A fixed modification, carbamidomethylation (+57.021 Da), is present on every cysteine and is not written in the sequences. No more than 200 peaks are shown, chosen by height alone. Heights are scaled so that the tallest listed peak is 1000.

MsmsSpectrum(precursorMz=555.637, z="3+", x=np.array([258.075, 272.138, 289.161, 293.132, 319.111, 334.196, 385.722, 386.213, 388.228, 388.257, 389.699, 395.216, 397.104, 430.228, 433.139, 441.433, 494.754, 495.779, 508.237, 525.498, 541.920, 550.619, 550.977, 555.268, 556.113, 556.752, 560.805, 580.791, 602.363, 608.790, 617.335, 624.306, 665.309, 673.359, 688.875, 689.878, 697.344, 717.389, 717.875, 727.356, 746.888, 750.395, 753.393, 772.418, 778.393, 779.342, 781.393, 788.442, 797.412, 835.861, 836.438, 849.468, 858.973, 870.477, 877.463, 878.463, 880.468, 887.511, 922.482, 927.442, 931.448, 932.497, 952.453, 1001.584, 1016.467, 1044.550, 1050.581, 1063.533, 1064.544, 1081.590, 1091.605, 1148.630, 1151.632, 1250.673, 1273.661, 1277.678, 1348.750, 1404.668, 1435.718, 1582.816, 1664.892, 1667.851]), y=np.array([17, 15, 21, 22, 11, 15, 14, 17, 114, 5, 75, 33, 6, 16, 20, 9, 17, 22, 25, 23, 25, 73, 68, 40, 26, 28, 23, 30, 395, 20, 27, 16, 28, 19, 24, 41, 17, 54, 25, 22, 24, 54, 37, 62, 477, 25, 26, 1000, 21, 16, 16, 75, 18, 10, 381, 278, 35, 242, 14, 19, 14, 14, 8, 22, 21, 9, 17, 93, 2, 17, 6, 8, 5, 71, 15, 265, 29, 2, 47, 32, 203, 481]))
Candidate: MIHEGPLVWK[+86.0368]VNR (probable)
Formula: C76H121N21O19S
Monoisotopic mass: 1663.8868 Da
From protein: Rho guanine nucleotide exchange factor 12 (Arhgef12, Q8R4H2)
Protein's organism: Mus musculus
Observed mass: 1663.889 Da
Matched peaks: 272.14 [y2-NH3] | 289.16 [y2] | 386.21 [y5-NH3++] | 388.23 [y3] | 389.70 [b7++] | 430.23 [b8-H2O++] | 602.36 [y4] | 665.31 [b6] | 688.88 [b11++] | 750.40 [a7] | 778.39 [b7] | 788.44 [y5] | 849.47 [a8] | 870.48 [y6-NH3] | 877.46 [b8] | 878.46 [b8 isotope] | 887.51 [y6] | 1063.53 [b9] | 1064.54 [b9 isotope] | 1277.68 [b10] | 1664.89 [parent]

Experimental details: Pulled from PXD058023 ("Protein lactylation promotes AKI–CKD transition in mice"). Derived from Mus musculus. Conditions of this sample: material: kidney. Protease used: trypsin. MS/MS acquired on timsTOF Pro. Peaks come from MaxQuant's processed lists, in which most multiply charged fragments are given as 1+.